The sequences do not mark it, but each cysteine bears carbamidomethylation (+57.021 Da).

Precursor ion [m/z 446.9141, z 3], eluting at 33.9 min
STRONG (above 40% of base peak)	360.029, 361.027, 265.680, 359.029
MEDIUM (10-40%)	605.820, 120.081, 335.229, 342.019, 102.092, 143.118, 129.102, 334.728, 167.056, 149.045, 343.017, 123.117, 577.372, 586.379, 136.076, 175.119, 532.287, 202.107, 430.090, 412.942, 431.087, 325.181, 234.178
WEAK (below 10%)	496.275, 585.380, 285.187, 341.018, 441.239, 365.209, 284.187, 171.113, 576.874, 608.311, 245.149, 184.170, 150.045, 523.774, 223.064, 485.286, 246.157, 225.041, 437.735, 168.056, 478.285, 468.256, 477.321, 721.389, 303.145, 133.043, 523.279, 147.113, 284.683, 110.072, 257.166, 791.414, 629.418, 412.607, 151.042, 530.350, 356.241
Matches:
1. KFQQLTDRFR	good, 90%
Calculated mass: 1337.7204 Da
Matched intensity: 13%
Bond coverage: 5 of 9
Protein match: ZNF598/HEL2 PAH domain-containing protein (Esi_0638_0005, D7G5E7)
Location: 808-817
Protein's organism: Ectocarpus siliculosus
Precursor neutral mass: 1337.720 Da
Order taken from the database: F2-Q3, L5-D7, R8-F9
Peak labels: {"120.08": "immonium F", "175.12": "y1", "441.24": "parent-NH3^3", "468.26": "y7^2", "478.29": "y3", "523.28": "y8-H2O^2", "523.77": "y8-NH3^2", "532.29": "b4", "605.82": "y9^2"}

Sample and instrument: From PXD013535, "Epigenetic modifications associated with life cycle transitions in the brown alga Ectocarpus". The material is from Ectocarpus siliculosus. The sample: strain: Ec32; material: histones from isolated nuclei; extract: acid-extracted histones, SDS-PAGE gel band, protease digest. Proteins were proteolysed with trypsin. MS2 spectra: HCD, acquired on Q Exactive HF-X.